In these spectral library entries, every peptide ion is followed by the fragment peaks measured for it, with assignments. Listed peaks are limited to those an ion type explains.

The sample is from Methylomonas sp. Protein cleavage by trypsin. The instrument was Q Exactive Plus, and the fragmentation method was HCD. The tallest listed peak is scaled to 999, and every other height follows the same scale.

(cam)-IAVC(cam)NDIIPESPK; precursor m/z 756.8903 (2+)
129.102	34	y1-18
133.043	35	imm(C(cam))
143.118	999	a1
147.113	41	y1
157.097	35	internal SP-28
171.112	32	b1
185.092	61	internal SP
214.155	574	a2
226.154	33	y2-18
227.103	33	internal PE
242.150	641	b2
244.166	179	y2
260.106	46	internal VC(cam)
275.081	30	internal C(cam)N
313.187	26	y3-18
314.135	85	internal PES
331.198	170	y3
341.219	127	b3
343.162	48	internal NDI
390.108	128	internal C(cam)ND
456.247	25	internal NDII
489.177	92	internal VC(cam)ND
503.192	118	internal C(cam)NDI
539.283	60	y5-18
557.294	850	y5
670.381	101	y6
730.319	70	b6
783.468	44	y7
898.488	43	y8
1012.533	66	y9
1172.561	103	y10
1271.633	95	y11
1342.672	38	y12
Certainty: high

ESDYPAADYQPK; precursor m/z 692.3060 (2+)
101.071	41	imm(Q)
102.055	86	a1
129.102	74	y1-18
130.086	30	y1-17
136.076	999	imm(Y)
141.102	105	internal PA-28
147.113	61	y1
169.097	133	internal PA
189.087	69	a2
199.071	105	b2-18
217.082	45	b2
226.155	65	y2-18
240.134	96	internal PAA
244.166	375	y2
251.103	142	internal DY-28
258.109	41	internal AAD
279.098	35	internal DY
292.129	66	internal YQ
314.098	309	b3-18
332.109	231	b3
350.135	21	internal ADY
354.213	86	y3-18
355.161	242	internal PAAD
355.200	101	y3-17
372.225	40	y3
407.156	45	internal DYQ
421.171	29	internal AADY
445.224	163	y8^2+
477.161	32	b4-18
478.194	30	internal ADYQ
518.223	110	internal PAADY
535.284	125	y4
646.283	220	internal PAADYQ
650.314	83	y5
721.351	164	y6
792.389	181	y7
872.419	35	y8-17
889.441	548	y8
1052.504	30	y9
Certainty: very high

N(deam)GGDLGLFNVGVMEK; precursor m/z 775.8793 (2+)
120.081	729	imm(F)
129.102	269	y1-18
130.087	175	y1-17
143.118	395	internal LG-28
145.061	137	a2
147.113	309	y1
171.113	114	internal LG
173.056	455	b2
230.077	493	b3
258.145	227	y2-18
262.119	147	internal FN
276.159	184	y2
286.138	202	internal GDL
327.094	277	b4-18
343.162	167	internal GGDL
345.104	999	b4
407.196	536	y3
430.192	181	a5
458.189	187	b5
506.267	139	y4
563.286	759	y5
662.356	252	y6
923.466	563	y8
1036.548	167	y9
1093.573	595	y10
Certainty: very high